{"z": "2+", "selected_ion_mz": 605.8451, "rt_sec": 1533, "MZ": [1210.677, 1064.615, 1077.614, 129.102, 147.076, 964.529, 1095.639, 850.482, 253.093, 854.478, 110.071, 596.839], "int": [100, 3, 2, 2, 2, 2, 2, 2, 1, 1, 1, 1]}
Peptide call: KLDHEVKTLQ (strong)
Chemical formula: C53H91N15O17
Precursor mass error: +3.2 ppm
Explained intensity: 92%
Source protein: Biogenesis of lysosome-related organelles complex 1 subunit 1 (BLOC1S1, P78537)
Position in protein: 83-92
Species: Homo sapiens
Observed mass: 1209.676 Da
Order taken from the database: K1-D3, H4-K7, T8-L9
Identified fragments: immonium H (110.071), y1 (147.076), precursor-H2O++ (596.839), b7 (850.482), y7 (854.478), b9 (1064.615), precursor (1210.677)

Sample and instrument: This sample is of Homo sapiens origin. Sample conditions: run type: fraction series; strain: SK-N-MC expressing HLA-A*02:01; material: cells; health: Ewing sarcoma; treatment: untreated; extract: HLA class I peptides (bb7.2 immunoprecipitation); fraction: 2. Keep in mind that nobody digested this sample with a protease before measuring it. MS instrument: Orbitrap Fusion.